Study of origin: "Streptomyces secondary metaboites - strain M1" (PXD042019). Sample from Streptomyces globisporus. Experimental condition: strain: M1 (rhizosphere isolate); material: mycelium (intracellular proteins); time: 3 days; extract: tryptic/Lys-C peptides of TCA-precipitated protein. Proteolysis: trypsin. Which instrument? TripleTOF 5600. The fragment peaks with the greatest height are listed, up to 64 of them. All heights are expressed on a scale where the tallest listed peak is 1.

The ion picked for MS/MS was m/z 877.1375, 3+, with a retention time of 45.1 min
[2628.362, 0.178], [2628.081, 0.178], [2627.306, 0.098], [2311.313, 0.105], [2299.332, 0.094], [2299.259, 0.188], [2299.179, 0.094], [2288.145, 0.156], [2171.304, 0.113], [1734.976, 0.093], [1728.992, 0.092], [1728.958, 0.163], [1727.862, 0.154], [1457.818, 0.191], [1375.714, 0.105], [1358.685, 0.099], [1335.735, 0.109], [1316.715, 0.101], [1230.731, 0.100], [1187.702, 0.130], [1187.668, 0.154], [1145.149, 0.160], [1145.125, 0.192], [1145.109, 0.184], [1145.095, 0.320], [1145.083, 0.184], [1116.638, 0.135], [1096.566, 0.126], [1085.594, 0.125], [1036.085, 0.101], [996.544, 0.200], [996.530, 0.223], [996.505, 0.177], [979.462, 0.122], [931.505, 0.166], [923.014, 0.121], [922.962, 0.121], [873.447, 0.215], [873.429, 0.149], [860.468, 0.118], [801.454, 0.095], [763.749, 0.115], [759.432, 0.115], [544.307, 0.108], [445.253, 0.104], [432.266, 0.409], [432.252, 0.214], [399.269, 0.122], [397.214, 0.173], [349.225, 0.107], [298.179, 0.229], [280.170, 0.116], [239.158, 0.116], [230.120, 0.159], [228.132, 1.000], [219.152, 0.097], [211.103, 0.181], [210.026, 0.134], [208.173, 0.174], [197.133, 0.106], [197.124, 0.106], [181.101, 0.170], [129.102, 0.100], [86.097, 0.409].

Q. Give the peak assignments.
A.
y4	432.25
y7	759.43
y8	860.47
y9	931.51
y11	1116.64
y12	1187.67
y13	1316.72
y18++	873.45
y19++	922.96
y20++	996.51
y22++	1096.57
y23++	1145.10
b2	228.13
b11	1085.59
y18-H2O	1727.86
b2-NH3	211.10
int(PTVFV)	544.31
Imm-L/I	86.10

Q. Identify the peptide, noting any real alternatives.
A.
1) LNIPTVFVSGGPMEAGKATLVDGTVR	near certain